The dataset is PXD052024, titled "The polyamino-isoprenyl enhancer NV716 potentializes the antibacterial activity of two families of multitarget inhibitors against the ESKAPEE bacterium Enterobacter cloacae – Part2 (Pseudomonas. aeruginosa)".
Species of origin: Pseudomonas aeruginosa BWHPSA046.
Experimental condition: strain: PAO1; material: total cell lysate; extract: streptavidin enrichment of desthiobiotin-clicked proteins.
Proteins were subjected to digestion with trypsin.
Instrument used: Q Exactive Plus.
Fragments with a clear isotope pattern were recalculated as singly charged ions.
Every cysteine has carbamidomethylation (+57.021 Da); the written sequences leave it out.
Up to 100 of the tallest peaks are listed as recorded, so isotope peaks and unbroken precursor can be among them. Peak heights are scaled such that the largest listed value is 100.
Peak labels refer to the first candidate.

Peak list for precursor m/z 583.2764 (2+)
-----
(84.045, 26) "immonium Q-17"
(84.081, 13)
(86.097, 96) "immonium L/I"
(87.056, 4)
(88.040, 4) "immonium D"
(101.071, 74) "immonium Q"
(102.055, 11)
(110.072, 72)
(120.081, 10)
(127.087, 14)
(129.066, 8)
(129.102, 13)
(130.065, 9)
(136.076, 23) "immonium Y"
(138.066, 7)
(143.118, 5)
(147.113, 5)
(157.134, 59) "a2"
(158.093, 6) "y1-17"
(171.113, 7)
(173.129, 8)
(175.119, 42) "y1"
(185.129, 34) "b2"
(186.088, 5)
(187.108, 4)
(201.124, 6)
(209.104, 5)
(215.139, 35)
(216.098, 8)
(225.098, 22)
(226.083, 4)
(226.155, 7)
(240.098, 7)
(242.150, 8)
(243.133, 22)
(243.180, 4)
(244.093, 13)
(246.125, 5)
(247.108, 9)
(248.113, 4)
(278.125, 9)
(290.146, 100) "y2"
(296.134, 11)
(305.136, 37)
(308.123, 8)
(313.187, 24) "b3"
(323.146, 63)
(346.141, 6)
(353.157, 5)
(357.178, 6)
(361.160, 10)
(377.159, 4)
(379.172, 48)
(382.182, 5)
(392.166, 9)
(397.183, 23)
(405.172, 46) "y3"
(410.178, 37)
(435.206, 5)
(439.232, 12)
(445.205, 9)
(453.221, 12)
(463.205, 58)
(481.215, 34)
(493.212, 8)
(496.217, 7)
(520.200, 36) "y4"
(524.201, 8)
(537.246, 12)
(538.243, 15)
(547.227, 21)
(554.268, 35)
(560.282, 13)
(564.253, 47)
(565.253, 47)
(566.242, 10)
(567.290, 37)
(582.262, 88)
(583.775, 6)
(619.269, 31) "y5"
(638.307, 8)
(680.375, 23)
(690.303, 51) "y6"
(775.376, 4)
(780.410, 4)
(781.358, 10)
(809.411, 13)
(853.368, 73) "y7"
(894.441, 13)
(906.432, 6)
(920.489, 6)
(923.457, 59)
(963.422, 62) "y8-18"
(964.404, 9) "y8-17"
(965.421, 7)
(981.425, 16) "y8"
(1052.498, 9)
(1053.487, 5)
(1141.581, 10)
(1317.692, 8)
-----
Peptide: ALQYAVDN(deam)DR (0.99)
PTMs: deamidation on N8 | Chemical formula: C49H76N14O19 | Precursor mass error: -2.5 ppm | Bond coverage: 8 of 9 | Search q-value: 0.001 | From protein: Isocitrate dehydrogenase [NADP] (icd, Q02NB5) | Protein positions: 215-224 | Organism: Pseudomonas aeruginosa | Order not fixed by the main ion series: A1-L2